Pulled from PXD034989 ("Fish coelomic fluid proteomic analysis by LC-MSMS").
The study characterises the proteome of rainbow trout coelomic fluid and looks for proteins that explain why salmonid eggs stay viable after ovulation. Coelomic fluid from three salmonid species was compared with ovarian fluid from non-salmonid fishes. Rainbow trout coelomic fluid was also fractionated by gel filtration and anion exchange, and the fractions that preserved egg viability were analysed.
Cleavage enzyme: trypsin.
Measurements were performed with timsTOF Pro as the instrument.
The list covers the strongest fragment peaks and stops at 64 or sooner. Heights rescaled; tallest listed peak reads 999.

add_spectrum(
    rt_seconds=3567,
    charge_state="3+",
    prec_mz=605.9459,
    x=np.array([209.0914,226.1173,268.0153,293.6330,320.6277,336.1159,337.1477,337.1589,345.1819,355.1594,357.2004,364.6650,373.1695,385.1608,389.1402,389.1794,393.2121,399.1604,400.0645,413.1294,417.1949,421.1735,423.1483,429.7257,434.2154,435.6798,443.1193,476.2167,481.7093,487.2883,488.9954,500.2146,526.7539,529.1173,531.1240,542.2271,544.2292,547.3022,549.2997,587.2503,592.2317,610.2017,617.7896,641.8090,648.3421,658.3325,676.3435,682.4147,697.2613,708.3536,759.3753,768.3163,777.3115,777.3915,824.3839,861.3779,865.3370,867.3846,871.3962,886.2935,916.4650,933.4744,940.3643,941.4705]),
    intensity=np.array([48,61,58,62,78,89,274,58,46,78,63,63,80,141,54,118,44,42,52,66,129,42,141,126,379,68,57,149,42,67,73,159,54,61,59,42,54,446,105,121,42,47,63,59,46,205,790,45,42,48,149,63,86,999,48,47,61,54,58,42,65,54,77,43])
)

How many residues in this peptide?
A total of 15 residues.

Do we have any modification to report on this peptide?
Yes. What should be reported: carbamidomethylation on C13.

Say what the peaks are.
209.0914	b2-H2O
226.1173	int(PQ)
336.1159	int(YDG)
337.1477	b3-H2O
355.1594	b3
373.1695	int(DGVT)
389.1794	int(PQY)
417.1949	y3-NH3
423.1483	int(SYDG)
429.7257	y7-H2O++
434.2154	y3
500.2146	b4-H2O
547.3022	y4
587.2503	b5-H2O
658.3325	y5-H2O
676.3435	y5
759.3753	y6-H2O
768.3163	b6
777.3915	y6
865.3370	b7-H2O
933.4744	y8
940.3643	b8

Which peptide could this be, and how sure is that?
EPQYSYDGVTELC(cam)VR
Match probability: 0.99